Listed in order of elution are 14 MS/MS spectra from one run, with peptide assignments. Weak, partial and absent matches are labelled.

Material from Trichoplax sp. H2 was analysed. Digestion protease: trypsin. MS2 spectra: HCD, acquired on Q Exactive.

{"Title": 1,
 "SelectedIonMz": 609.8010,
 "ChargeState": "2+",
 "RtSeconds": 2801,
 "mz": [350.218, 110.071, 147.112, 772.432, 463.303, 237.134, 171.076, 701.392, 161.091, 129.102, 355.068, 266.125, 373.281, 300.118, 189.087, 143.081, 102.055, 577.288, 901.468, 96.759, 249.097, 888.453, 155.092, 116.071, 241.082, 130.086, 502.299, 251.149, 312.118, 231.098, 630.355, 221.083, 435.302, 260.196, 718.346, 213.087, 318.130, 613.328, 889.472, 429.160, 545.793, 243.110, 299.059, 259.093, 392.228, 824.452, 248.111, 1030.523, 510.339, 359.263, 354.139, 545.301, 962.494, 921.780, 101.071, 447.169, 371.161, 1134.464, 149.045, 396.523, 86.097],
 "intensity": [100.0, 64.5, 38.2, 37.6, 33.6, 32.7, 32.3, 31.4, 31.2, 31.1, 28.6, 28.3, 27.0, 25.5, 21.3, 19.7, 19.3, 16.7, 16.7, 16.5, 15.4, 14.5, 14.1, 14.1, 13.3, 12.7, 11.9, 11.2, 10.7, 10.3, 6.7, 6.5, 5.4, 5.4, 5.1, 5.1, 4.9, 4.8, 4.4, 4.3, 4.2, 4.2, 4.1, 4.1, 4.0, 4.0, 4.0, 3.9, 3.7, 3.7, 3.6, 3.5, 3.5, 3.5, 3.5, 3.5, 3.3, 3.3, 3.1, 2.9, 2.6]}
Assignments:
m/z 86.097: Imm-L/I
m/z 102.055: Imm-E
m/z 129.102: y1-H2O
m/z 130.086: y1-NH3
m/z 147.112: y1
m/z 300.118: b2-H2O
m/z 318.130: b2
m/z 429.160: b3-H2O
m/z 447.169: b3
m/z 545.301: y5
m/z 772.432: y7
m/z 901.468: y8
ID: MWEINNINGK - probable, 90%
Explained intensity: 22%; Protein: Ig-like domain-containing protein (TRIADDRAFT_53321, B3RNX0); Location: 320-329

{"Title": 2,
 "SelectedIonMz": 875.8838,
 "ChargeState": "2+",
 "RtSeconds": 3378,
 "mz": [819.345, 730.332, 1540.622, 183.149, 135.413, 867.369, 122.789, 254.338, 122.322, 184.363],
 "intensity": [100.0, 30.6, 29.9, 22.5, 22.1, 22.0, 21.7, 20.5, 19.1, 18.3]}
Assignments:
m/z 183.149: a2
m/z 730.332: y6
m/z 819.345: y14^2+
m/z 867.369: p-NH3^2+
m/z 1540.622: y13
ID: LPSC[Carbamidomethyl]SSNQFHC[Carbamidomethyl]GQTK - possible, 60%

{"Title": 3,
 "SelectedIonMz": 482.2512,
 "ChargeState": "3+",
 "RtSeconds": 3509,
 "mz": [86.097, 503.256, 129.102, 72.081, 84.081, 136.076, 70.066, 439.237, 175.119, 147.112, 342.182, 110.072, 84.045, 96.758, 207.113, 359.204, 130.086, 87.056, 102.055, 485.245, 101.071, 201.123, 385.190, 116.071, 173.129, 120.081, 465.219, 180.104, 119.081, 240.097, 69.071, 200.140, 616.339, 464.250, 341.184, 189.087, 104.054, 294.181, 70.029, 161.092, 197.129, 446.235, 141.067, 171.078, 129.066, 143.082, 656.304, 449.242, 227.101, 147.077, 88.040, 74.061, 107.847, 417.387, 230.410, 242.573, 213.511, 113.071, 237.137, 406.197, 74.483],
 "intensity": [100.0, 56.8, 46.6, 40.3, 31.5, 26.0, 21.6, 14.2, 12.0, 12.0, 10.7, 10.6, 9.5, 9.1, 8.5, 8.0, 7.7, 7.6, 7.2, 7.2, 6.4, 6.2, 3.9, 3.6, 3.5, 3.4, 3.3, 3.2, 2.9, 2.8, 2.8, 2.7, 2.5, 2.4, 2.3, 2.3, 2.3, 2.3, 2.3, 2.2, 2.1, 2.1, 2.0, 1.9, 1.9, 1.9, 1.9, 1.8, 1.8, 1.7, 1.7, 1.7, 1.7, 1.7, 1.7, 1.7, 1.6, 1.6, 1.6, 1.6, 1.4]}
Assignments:
m/z 70.066: Imm-P
m/z 84.045: Imm-E-H2O
m/z 84.081: Imm-K-NH3
m/z 86.097: Imm-L/I
m/z 87.056: Imm-N
m/z 88.040: Imm-D
m/z 102.055: Imm-E
m/z 173.129: internal SI-CO
m/z 175.119: y1
m/z 180.104: y3^2+
m/z 200.140: b2
m/z 201.123: internal SI
m/z 359.204: y3
m/z 406.197: b8-H2O^2+
m/z 446.235: y4
m/z 485.245: y5-H2O
m/z 503.256: y5
m/z 616.339: y6
ID: AKEAIDNSIGSPSR - probable, 90%
Explained intensity: 52%; Protein: Outer dynein arm-docking complex subunit 4 (TRIADDRAFT_30804, B3S849); Location: 131-144

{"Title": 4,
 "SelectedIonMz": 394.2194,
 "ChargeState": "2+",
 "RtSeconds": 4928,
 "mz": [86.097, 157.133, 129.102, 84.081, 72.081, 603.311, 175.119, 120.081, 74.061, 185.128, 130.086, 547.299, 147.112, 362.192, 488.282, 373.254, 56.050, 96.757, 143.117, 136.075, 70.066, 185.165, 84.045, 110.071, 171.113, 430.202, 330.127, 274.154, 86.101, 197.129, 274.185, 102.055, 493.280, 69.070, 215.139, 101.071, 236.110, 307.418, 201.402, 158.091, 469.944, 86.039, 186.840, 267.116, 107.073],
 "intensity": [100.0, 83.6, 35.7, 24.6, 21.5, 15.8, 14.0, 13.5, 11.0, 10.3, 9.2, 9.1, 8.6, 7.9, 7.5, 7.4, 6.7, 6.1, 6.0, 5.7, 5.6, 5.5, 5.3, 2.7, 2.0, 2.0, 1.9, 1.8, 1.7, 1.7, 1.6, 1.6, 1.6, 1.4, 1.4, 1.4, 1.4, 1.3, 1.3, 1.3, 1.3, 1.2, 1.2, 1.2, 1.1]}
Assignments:
m/z 72.081: Imm-V
m/z 86.097: Imm-L/I
m/z 157.133: a2
m/z 158.091: y1-NH3
m/z 175.119: y1
m/z 185.128: b2
m/z 274.185: y2
m/z 330.127: internal DDV
m/z 373.254: y3
m/z 488.282: y4
m/z 603.311: y5
ID: AIDDVVR - confident, 98%
Explained intensity: 58%; Protein: Aspartate aminotransferase (TRIADDRAFT_51058, B3SB31); Location: 399-405

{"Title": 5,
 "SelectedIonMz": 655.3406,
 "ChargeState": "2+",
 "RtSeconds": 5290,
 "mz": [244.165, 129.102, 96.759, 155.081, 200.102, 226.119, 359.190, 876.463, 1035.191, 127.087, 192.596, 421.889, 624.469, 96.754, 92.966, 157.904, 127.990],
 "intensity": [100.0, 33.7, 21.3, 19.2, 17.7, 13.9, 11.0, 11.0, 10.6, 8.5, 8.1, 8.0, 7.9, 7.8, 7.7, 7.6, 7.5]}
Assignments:
m/z 127.087: a2
m/z 129.102: y1-H2O
m/z 155.081: b2
m/z 226.119: b3
m/z 244.165: y2
m/z 359.190: y3
ID: GPAEQQVQIDPK - probable, 90%
Explained intensity: 62%; Protein: Cleavage/polyadenylation specificity factor A subunit C-terminal domain-containing protein (TRIADDRAFT_59883, B3S6P9); Location: 175-186

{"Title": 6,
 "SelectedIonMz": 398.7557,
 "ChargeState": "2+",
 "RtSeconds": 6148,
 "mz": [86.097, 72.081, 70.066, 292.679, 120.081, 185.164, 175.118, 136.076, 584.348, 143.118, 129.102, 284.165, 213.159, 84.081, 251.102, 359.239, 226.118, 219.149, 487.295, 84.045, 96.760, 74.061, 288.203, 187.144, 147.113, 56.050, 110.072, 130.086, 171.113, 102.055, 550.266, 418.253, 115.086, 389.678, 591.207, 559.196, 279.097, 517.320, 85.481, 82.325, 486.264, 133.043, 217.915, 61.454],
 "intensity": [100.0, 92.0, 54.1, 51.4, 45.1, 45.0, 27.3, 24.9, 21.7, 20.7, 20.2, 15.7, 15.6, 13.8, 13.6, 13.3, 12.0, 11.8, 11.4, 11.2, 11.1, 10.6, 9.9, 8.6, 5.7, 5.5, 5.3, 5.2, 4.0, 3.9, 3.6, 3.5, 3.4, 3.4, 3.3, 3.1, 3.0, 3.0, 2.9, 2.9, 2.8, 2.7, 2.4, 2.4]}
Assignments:
m/z 70.066: Imm-P
m/z 72.081: Imm-V
m/z 84.045: Imm-Q-NH3
m/z 86.097: Imm-L/I
m/z 175.118: y1
m/z 185.164: a2
m/z 213.159: b2
m/z 226.118: internal PQ
m/z 284.165: y5-NH3^2+
m/z 292.679: y5^2+
m/z 359.239: y3
m/z 487.295: y4
m/z 584.348: y5
ID: LVPQLAR - probable, 85%
Explained intensity: 64%; Protein: Tetratricopeptide repeat protein 39C (TRIADDRAFT_38365, B3S9Y3); Location: 359-365

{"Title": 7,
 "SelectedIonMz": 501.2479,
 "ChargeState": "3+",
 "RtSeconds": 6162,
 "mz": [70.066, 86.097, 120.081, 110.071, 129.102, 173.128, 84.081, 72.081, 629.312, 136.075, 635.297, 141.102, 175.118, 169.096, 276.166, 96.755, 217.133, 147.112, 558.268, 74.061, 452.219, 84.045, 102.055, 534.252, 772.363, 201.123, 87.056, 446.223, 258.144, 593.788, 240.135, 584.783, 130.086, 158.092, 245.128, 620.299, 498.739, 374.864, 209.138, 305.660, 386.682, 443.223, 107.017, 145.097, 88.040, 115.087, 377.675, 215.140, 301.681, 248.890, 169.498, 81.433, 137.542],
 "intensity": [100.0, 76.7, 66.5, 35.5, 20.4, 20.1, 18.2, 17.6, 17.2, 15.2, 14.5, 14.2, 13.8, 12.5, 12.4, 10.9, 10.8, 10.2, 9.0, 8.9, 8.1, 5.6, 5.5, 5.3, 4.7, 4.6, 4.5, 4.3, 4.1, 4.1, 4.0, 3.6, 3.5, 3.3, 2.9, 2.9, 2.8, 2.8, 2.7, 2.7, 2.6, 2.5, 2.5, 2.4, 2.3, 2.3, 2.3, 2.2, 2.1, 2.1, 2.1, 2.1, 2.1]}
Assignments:
m/z 70.066: Imm-P
m/z 74.061: Imm-T
m/z 84.045: Imm-E-H2O
m/z 86.097: Imm-L/I
m/z 102.055: Imm-E
m/z 110.071: Imm-H
m/z 120.081: Imm-F
m/z 141.102: internal PA-CO
m/z 158.092: y1-NH3
m/z 169.096: internal PA
m/z 175.118: y1
m/z 217.133: a2
m/z 240.135: internal PAA
m/z 245.128: b2
m/z 276.166: y2
m/z 377.675: y6-H2O^2+
m/z 386.682: y6^2+
m/z 443.223: y7^2+
m/z 498.739: y8-H2O^2+
m/z 534.252: y4
m/z 558.268: y9^2+
m/z 584.783: y10-H2O^2+
m/z 593.788: y10^2+
m/z 620.299: y11-H2O^2+
m/z 635.297: y5
m/z 772.363: y6
ID: FPAATELHTEETR - confident, 99%
Explained intensity: 69%; Protein: Lysine--tRNA ligase (TRIADDRAFT_50208, B3RVL3); Location: 372-384

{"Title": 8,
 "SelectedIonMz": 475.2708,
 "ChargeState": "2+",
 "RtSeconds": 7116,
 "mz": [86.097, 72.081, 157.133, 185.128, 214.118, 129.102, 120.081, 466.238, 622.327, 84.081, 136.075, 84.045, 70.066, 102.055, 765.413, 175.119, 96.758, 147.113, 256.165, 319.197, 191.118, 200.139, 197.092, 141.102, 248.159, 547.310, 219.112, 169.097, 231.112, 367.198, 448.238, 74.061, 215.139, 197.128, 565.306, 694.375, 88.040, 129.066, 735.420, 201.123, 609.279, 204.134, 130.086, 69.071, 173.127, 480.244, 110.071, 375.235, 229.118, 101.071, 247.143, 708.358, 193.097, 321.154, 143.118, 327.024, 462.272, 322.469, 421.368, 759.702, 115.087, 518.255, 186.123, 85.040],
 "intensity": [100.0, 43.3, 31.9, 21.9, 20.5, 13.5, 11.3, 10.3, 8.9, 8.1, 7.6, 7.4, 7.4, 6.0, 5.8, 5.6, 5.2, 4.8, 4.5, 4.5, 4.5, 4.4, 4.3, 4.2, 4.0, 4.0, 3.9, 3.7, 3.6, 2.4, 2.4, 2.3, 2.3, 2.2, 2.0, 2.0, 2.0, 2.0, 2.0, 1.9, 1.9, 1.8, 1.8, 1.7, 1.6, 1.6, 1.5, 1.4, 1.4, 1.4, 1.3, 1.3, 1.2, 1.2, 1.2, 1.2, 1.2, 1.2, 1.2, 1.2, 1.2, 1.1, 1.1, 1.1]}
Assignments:
m/z 72.081: Imm-V
m/z 74.061: Imm-T
m/z 84.045: Imm-E-H2O
m/z 84.081: Imm-K-NH3
m/z 86.097: Imm-L/I
m/z 102.055: Imm-E
m/z 120.081: Imm-F
m/z 129.102: y1-H2O
m/z 130.086: y1-NH3
m/z 147.113: y1
m/z 157.133: a2
m/z 185.128: b2
m/z 191.118: internal AF-CO
m/z 201.123: internal VE-CO
m/z 219.112: internal AF
m/z 229.118: internal VE
m/z 247.143: internal FV
m/z 248.159: y2
m/z 256.165: b3
m/z 319.197: y3
m/z 448.238: y4
m/z 547.310: y5
m/z 694.375: y6
m/z 765.413: y7
ID: LAAFVEATK - confident, 99%
Explained intensity: 69%; Protein: Choline/carnitine acyltransferase domain-containing protein (TRIADDRAFT_31807, B3S9R5); Location: 482-490

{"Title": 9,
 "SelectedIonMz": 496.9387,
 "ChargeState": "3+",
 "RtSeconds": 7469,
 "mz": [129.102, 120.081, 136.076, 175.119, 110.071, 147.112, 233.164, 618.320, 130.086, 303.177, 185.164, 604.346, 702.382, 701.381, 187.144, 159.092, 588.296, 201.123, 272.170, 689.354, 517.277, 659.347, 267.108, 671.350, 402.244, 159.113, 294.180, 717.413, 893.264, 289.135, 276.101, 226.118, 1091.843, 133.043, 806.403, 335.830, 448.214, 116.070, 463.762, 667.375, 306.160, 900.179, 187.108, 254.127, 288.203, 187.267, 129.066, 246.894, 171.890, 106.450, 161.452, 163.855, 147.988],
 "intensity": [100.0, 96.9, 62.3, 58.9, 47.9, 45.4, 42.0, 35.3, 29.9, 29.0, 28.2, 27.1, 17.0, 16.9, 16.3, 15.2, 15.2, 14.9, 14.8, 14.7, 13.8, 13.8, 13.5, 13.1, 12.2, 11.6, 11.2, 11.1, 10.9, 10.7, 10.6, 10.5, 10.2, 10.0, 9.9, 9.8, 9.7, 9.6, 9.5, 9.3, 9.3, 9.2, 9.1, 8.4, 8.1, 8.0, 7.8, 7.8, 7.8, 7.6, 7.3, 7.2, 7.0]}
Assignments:
m/z 175.119: y1
m/z 303.177: y3
m/z 402.244: y4
m/z 517.277: y5
m/z 588.296: b6
m/z 618.320: y6
m/z 671.350: y7-H2O
m/z 689.354: y7
m/z 701.381: b7
ID: SGSKDILVATDVAGR - confident, 99%
Explained intensity: 20%; Protein: Probable ATP-dependent RNA helicase DDX23 (TRIADDRAFT_50105, B3RQJ1); Location: 613-627

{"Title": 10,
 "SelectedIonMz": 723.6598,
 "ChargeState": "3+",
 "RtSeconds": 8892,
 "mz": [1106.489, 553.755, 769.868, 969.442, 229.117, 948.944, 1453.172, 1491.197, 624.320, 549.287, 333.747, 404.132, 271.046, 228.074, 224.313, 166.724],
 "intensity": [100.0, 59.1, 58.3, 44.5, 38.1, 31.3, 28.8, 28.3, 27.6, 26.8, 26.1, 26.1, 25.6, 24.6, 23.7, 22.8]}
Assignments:
m/z 553.755: y9^2+
m/z 769.868: y13^2+
m/z 969.442: y8
m/z 1106.489: y9
ID: SGENNEFSVVHNGIC[Carbamidomethyl]TNYK - possible, 60%

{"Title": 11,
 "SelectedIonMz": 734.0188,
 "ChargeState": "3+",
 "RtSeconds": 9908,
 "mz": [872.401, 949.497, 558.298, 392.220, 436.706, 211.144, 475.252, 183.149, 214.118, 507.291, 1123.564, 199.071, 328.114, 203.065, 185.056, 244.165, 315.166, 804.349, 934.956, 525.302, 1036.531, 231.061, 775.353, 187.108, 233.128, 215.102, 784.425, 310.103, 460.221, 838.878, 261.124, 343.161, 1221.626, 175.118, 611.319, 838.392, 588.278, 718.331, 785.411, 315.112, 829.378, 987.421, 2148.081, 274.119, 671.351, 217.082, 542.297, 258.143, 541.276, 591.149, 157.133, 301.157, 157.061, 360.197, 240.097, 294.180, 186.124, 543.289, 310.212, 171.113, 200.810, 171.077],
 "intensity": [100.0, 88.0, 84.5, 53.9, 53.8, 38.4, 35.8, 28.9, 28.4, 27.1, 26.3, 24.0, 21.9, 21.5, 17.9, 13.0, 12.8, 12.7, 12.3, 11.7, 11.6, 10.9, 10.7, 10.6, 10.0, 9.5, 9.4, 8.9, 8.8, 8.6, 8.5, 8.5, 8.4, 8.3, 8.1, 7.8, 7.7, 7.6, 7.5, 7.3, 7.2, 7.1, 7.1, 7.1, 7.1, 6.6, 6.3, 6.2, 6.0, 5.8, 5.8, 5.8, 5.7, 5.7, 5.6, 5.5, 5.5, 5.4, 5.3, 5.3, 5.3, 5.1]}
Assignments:
m/z 175.118: y1
m/z 186.124: a2
m/z 214.118: b2
m/z 315.112: internal PGC[Carbamidomethyl]
m/z 315.166: b3
m/z 360.197: y3
m/z 436.706: y8^2+
m/z 460.221: internal PYAQ
m/z 507.291: b5-H2O
m/z 525.302: b5
m/z 541.276: y5-NH3
m/z 542.297: internal PLPYA
m/z 558.298: y5
m/z 588.278: internal PYAQQ
m/z 718.331: y6
m/z 775.353: y7
m/z 785.411: b7
m/z 829.378: y15-H2O^2+
m/z 838.392: y15^2+
m/z 872.401: y8
m/z 987.421: y9
ID: VNTPLPYAQQTDPGC[Carbamidomethyl]PTGQR - confident, 99%
Explained intensity: 41%; Protein: MAM domain-containing protein (TRIADDRAFT_64188, B3S5U0); Location: 1836-1855

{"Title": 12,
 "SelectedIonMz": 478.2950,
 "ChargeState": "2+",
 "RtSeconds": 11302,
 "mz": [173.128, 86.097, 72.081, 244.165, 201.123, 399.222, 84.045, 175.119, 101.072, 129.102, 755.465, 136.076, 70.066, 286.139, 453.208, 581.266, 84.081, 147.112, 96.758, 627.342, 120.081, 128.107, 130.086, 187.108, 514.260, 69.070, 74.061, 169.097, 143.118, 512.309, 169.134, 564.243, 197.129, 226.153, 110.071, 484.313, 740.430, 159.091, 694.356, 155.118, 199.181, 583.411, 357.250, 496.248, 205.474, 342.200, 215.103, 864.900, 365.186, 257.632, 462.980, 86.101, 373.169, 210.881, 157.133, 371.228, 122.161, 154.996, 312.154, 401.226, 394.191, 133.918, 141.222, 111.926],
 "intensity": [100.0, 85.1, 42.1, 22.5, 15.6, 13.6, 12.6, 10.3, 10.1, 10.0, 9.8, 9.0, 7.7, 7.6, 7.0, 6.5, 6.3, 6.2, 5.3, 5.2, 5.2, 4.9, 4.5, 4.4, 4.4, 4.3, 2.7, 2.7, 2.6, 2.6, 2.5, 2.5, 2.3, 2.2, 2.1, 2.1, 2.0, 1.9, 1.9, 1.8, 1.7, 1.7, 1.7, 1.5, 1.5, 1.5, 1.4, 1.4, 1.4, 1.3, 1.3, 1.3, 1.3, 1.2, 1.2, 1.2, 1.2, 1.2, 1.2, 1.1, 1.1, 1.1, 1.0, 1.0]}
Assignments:
m/z 70.066: Imm-P
m/z 72.081: Imm-V
m/z 74.061: a1
m/z 84.081: Imm-K-NH3
m/z 86.097: Imm-L/I
m/z 129.102: y1-H2O
m/z 130.086: y1-NH3
m/z 147.112: y1
m/z 173.128: a2
m/z 201.123: b2
m/z 226.153: y2-H2O
m/z 244.165: y2
m/z 286.139: internal GDI
m/z 342.200: internal DIL
m/z 357.250: y3
m/z 373.169: b4
m/z 399.222: internal GDIL
m/z 583.411: y5
m/z 755.465: y7
ID: TVGDILLPK - confident, 99%
Explained intensity: 71%; Protein: Aminotransferase class I/classII large domain-containing protein (TRIADDRAFT_64185, B3S5P5); Location: 59-67

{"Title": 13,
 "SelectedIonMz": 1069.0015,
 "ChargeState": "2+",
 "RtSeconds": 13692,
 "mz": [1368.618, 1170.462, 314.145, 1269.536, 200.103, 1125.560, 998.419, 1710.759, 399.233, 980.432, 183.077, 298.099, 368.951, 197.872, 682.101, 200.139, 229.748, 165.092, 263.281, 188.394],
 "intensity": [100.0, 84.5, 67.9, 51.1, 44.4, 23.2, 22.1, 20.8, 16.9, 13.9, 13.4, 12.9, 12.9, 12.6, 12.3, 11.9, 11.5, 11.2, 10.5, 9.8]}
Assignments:
m/z 183.077: b2-NH3
m/z 200.103: b2
m/z 314.145: b3
m/z 998.419: y9
m/z 1170.462: y11
m/z 1269.536: y12
m/z 1368.618: y13
m/z 1710.759: y16
ID: AQNIGWVVVGDENYGEGSSR - probable, 90%
Explained intensity: 72%; Protein: Aconitate hydratase, mitochondrial (TRIADDRAFT_35443, B3RMW1); Location: 619-638

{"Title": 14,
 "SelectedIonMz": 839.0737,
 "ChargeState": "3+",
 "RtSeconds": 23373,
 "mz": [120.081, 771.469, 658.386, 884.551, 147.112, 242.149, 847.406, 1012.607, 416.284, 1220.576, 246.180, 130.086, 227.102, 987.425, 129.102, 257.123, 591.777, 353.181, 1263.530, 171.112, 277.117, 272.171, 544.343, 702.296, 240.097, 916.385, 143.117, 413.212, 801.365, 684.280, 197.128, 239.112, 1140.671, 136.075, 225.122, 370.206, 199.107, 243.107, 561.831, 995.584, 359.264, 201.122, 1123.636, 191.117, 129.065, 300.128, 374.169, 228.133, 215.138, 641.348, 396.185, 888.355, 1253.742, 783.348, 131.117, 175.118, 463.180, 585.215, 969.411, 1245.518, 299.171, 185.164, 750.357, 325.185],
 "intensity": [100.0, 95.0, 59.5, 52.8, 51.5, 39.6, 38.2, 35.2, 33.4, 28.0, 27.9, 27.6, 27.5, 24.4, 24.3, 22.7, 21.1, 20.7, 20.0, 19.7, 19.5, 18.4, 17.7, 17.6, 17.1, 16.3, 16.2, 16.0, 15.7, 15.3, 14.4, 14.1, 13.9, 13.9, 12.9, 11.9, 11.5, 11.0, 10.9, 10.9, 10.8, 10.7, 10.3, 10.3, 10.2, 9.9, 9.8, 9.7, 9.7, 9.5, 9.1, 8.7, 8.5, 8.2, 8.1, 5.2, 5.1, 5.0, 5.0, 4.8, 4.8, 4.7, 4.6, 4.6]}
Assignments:
m/z 120.081: Imm-F
m/z 171.112: a2
m/z 175.118: y1
m/z 199.107: b2
m/z 272.171: y2
m/z 374.169: b7-NH3^2+
m/z 591.777: b11^2+
m/z 750.357: y6
m/z 847.406: y7
m/z 1220.576: y10
ID: TPDANKHGFVDIPEFPFAMEPR - probable, 90%
Explained intensity: 20%; Protein: Hcy-binding domain-containing protein (TRIADDRAFT_63717, B3RR63); Location: 243-264
Looks chimeric with: VAGTDEEVDAFELQQILNQGLVK [z=3] - y1 147.112, b3 228.133, y2 246.180, y3 359.264, y4 416.284, y5 544.343, y6 658.386, b7 702.296, y7 771.469, b8 801.365, y8 884.551, b9 916.385, b10 987.425, y9 1012.607, y10 1140.671, b12 1263.530